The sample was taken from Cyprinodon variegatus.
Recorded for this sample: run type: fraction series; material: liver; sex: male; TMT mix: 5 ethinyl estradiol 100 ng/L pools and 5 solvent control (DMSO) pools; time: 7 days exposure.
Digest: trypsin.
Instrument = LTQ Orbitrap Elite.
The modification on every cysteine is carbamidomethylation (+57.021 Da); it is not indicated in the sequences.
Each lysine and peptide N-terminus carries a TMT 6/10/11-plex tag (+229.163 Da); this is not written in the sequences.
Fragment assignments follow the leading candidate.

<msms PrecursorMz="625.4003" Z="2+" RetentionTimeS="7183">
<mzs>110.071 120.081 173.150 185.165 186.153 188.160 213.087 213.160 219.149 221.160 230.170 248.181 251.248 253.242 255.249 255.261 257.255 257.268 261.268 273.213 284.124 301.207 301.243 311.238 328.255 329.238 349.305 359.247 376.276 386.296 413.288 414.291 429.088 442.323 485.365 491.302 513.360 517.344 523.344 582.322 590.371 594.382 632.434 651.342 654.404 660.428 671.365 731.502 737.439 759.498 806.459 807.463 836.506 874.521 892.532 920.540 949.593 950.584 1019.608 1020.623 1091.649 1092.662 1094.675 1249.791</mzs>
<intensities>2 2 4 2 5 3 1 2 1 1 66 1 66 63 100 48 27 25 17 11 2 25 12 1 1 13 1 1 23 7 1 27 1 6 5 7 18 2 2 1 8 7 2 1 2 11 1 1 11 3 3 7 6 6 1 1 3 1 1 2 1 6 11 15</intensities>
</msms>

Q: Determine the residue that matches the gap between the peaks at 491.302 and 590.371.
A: The spacing of 99.069 matches valine (V), whose residue mass is 99.068.

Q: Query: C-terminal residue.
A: Lysine (K).

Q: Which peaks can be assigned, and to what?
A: whole tag = 230.170 | b2+ = 414.291 | b1+ = 301.207 | y1+ = 376.276 | b3+ = 513.360 | parent+ = 1249.791 | y4+ = 737.439 | b4+ = 660.428 | a1+ = 273.213 | y3+ = 590.371 | a2+ = 386.296 | y2+ = 491.302 | y5+ = 836.506 | b6+ = 874.521 | a3+ = 485.365 | b5+ = 759.498 | y6+ = 949.593 | Imm-F = 120.081 | a4+ = 632.434 | a5+ = 731.502 | y1-NH3+ = 359.247

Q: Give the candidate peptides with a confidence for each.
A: ALVFVDK [secure]

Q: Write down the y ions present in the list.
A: y1, y2, y3, y4, y5 and y6.